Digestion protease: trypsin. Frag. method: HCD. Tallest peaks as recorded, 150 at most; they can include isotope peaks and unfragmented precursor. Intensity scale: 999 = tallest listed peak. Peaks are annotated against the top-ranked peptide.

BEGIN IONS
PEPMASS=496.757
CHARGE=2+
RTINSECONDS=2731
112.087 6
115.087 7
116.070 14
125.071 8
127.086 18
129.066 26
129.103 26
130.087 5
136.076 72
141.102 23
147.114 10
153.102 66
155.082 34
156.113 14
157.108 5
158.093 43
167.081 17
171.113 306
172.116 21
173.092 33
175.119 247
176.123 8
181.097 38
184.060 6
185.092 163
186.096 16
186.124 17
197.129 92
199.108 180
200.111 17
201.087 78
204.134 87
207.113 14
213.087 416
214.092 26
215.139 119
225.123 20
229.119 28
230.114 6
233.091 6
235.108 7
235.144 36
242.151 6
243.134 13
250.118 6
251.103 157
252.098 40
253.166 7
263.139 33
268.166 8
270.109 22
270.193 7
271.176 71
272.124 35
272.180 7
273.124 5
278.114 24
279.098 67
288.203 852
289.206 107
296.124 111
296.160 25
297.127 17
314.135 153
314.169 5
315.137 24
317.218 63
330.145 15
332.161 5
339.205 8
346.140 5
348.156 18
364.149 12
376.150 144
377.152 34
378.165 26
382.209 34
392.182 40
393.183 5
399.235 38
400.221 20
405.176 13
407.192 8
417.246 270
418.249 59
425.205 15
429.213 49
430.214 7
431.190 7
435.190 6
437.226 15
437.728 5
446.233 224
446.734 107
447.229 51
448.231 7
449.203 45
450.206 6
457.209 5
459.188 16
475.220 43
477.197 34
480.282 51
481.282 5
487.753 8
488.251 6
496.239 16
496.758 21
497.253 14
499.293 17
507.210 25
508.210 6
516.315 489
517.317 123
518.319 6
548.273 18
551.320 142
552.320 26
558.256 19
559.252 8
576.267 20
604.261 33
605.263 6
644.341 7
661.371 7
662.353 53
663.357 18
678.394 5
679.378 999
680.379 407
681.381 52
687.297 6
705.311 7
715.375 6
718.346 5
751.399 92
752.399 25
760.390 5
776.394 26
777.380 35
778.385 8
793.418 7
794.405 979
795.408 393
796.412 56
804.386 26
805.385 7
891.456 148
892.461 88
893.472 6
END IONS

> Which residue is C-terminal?
That is arginine (R).

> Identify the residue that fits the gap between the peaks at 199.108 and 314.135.
The distance between the peaks is 115.027, which fits the residue mass of aspartate (D), 115.027.

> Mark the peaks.
m/z 112.09: immonium R-NH3
m/z 136.08: immonium Y
m/z 157.11: y1-H2O
m/z 158.09: y1-NH3
m/z 171.11: a2
m/z 172.12: a2 isotope
m/z 175.12: y1
m/z 176.12: y1 isotope
m/z 181.10: b2-H2O
m/z 185.09: PD-CO internal
m/z 186.10: PD-CO internal isotope
m/z 199.11: b2
m/z 200.11: b2 isotope
m/z 213.09: PD internal
m/z 214.09: PD internal isotope
m/z 215.14: Q(deam)I-CO internal
m/z 229.12: VQ(deam) internal
m/z 235.14: YV-CO internal
m/z 243.13: Q(deam)I internal
m/z 251.10: DY-CO internal
m/z 263.14: YV internal
m/z 270.19: y2-H2O
m/z 271.18: y2-NH3
m/z 272.18: y2-NH3 isotope
m/z 279.10: DY internal
m/z 288.20: y2
m/z 289.21: y2 isotope
m/z 296.12: b3-H2O
m/z 297.13: b3-H2O isotope
m/z 314.14: b3
m/z 315.14: b3 isotope
m/z 376.15: PDY internal
m/z 377.15: PDY internal isotope
m/z 378.17: DYV internal
m/z 392.18: YVQ(deam) internal
m/z 393.18: YVQ(deam) internal isotope
m/z 399.24: y3-H2O
m/z 400.22: y3-NH3
m/z 417.25: y3
m/z 418.25: y3 isotope
m/z 437.23: y7-H2O 2+
m/z 437.73: y7-H2O 2+ isotope
m/z 446.23: y7 2+
m/z 446.73: y7 2+ isotope
m/z 449.20: a4
m/z 450.21: a4 isotope
m/z 459.19: b4-H2O
m/z 475.22: PDYV internal
m/z 477.20: b4
m/z 487.75: prec-H2O 2+
m/z 488.25: prec-H2O 2+ isotope
m/z 496.76: prec 2+
m/z 499.29: y4-NH3
m/z 507.21: DYVQ(deam) internal
m/z 508.21: DYVQ(deam) internal isotope
m/z 516.32: y4
m/z 517.32: y4 isotope
m/z 518.32: y4 2nd isotope
m/z 548.27: a5
m/z 558.26: b5-H2O
m/z 576.27: b5
m/z 604.26: PDYVQ(deam) internal
m/z 605.26: PDYVQ(deam) internal isotope
m/z 662.35: y5-NH3
m/z 663.36: y5-NH3 isotope
m/z 679.38: y5
m/z 680.38: y5 isotope
m/z 681.38: y5 2nd isotope
m/z 687.30: b6-H2O
m/z 705.31: b6
m/z 776.39: y6-H2O
m/z 777.38: y6-NH3
m/z 778.39: y6-NH3 isotope
m/z 794.41: y6
m/z 795.41: y6 isotope
m/z 796.41: y6 2nd isotope
m/z 891.46: y7
m/z 892.46: y7 isotope
m/z 893.47: y7 2nd isotope

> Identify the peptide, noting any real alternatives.
TPDYVQ(deam)IR (prob. 0.99)

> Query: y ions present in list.
y1, y2, y3, y4, y5, y6 and y7.